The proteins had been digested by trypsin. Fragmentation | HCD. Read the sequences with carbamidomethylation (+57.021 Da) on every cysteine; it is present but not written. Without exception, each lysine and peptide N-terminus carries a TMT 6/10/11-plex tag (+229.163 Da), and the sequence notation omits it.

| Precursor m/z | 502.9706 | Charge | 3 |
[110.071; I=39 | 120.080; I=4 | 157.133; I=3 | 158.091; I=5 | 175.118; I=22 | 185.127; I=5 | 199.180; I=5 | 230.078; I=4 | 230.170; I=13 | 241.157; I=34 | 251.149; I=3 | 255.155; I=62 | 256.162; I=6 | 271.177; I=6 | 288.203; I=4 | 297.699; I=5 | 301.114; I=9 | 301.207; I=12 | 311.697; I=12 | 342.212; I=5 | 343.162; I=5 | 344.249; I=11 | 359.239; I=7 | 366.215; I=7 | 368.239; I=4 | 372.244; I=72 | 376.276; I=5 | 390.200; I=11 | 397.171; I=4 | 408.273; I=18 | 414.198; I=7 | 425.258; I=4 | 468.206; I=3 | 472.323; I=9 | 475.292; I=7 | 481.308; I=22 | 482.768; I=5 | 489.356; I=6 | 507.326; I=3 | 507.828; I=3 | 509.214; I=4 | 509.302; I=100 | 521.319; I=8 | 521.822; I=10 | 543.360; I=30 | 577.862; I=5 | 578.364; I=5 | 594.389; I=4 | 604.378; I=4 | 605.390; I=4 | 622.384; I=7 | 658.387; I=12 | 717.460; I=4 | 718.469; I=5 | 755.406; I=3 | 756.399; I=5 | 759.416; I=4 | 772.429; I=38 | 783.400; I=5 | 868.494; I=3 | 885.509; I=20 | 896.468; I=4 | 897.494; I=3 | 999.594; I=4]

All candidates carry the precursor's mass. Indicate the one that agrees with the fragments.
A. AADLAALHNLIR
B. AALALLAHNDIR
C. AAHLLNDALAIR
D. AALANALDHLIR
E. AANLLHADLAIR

Answer: C (AAHLLNDALAIR). How many b and y ions match? 4 for A, 4 for B, 17 for C, 4 for D and 8 for E.

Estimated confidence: near certain, 99%
Assigned peaks: 509.30 b_3; 372.24 b_2; 255.16 b_3++; 110.07 H immonium; 772.43 y_7; 543.36 y_5; 481.31 a_3; 175.12 y_1; 885.51 y_8; 230.17 whole tag; 658.39 y_6; 301.21 b_1; 311.70 b_4++; 344.25 a_2; 301.11 NDA internal; 472.32 y_4; 622.38 b_4; 414.20 LNDA internal; 359.24 y_3; 271.18 y_2-NH3; 342.21 y_3-NH3; 185.13 AL internal; 343.16 LND internal; 482.77 b_7++; 158.09 y_1-NH3; 717.46 b_5-H2O; 604.38 b_4-H2O; 594.39 a_4; 368.24 b_5++; 288.20 y_2; 230.08 ND internal; 425.26 b_6++; 868.49 y_8-NH3; 755.41 y_7-NH3; 251.15 HL internal; 157.13 AL-CO internal